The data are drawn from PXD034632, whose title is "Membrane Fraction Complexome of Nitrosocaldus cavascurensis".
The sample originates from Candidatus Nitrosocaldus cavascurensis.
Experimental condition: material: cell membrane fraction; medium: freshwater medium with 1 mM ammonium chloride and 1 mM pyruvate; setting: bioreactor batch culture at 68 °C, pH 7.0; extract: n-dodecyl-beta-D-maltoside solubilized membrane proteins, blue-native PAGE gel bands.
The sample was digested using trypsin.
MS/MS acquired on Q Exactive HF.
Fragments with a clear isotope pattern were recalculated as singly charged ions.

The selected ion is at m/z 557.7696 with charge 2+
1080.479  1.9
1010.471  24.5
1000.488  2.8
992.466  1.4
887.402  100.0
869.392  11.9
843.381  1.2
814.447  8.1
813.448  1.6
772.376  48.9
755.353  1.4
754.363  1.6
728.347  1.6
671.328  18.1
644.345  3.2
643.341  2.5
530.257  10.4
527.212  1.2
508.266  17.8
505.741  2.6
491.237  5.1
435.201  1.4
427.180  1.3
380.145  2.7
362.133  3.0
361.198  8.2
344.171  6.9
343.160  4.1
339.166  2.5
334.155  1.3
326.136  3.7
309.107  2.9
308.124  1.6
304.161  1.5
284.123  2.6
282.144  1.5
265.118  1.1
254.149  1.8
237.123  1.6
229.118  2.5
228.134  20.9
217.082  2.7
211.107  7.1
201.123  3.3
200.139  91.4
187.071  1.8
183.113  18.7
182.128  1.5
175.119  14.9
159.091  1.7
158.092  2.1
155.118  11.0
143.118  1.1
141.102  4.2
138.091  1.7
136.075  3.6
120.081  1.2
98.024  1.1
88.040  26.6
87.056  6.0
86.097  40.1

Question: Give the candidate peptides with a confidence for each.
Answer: NLDTYFWR (0.99)

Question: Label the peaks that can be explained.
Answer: immonium L/I (86.097), a_1 (87.056), immonium D (88.040), immonium F (120.081), immonium Y (136.075), y_1-NH3 (158.092), immonium W (159.091), y_1 (175.119), a_2 (200.139), int LD-CO (201.123), b_2-NH3 (211.107), int DT (217.082), b_2 (228.134), int LD (229.118), int TY-CO (237.123), int TY (265.118), b_3-NH3 (326.136), int FW (334.155), b_3 (343.160), y_2-NH3 (344.171), y_2 (361.198), int DTY-H2O (362.133), int DTY (380.145), b_4-NH3 (427.180), y_6-H2O++ (435.201), y_3-NH3 (491.237), y_3 (508.266), int DTYF (527.212), y_4 (671.328), y_5-H2O (754.363), y_5-NH3 (755.353), y_5 (772.376), y_6-H2O (869.392), y_6 (887.402), y_7 (1000.488)

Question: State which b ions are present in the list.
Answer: b2 and b3.

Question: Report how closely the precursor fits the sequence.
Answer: From the calculated m/z, 557.7694, an error of +0.3 ppm follows.

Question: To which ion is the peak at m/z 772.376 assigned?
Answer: The ion y_5 accounts for m/z 772.376: the last 5 residues (TYFWR), charge 1+.